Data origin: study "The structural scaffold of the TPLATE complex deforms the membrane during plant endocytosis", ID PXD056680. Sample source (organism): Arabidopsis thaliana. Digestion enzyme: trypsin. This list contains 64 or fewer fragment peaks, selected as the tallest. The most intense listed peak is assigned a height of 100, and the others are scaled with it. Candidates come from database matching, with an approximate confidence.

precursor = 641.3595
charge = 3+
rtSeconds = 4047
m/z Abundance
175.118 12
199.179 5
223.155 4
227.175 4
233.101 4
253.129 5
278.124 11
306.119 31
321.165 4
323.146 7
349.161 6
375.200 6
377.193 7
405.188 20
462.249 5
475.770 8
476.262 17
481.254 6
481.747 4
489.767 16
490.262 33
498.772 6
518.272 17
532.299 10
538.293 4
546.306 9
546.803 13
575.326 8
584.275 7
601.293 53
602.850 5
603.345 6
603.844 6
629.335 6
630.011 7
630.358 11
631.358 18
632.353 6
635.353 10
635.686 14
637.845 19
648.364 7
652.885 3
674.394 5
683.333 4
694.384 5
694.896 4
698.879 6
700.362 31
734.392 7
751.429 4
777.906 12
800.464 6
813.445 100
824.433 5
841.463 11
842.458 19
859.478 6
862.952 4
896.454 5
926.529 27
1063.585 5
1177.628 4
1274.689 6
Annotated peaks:
* 175.118 = y1
* 375.200 = y3
* 601.293 = y5
* 700.362 = y6
* 813.445 = y7
* 926.529 = y8
* 1063.585 = y9
* 532.299 = y9^2
* 1177.628 = y10
* 1274.689 = y11
* 637.845 = y11^2
* 694.384 = y12^2
* 800.464 = y14^2
* 323.146 = b2
* 859.478 = b7
* 498.772 = b8^2
* 683.333 = y6-NH3
* 629.335 = y11-NH3^2
* 306.119 = b2-NH3
* 405.188 = b3-NH3
* 518.272 = b4-NH3
* 631.358 = b5-NH3
* 841.463 = b7-H2O
* 842.458 = b7-NH3
* 489.767 = b8-H2O^2
* 490.262 = b8-NH3^2
* 546.306 = b9-H2O^2
* 546.803 = b9-NH3^2
* 602.850 = b10-H2O^2
* 603.345 = b10-NH3^2
* 635.353 = precursor-H2O^3
* 635.686 = precursor-NH3^3
* 199.179 = int II-CO
* 227.175 = int II
* 349.161 = int PNH
* 462.249 = int IPNH
* 575.326 = int PNHIL
* 674.394 = int PNHILV
* 603.844 = b10-NH3^2 M+1
Top candidate: QH[Carbamidomethyl]VIIPNHILVPEAER, 0.70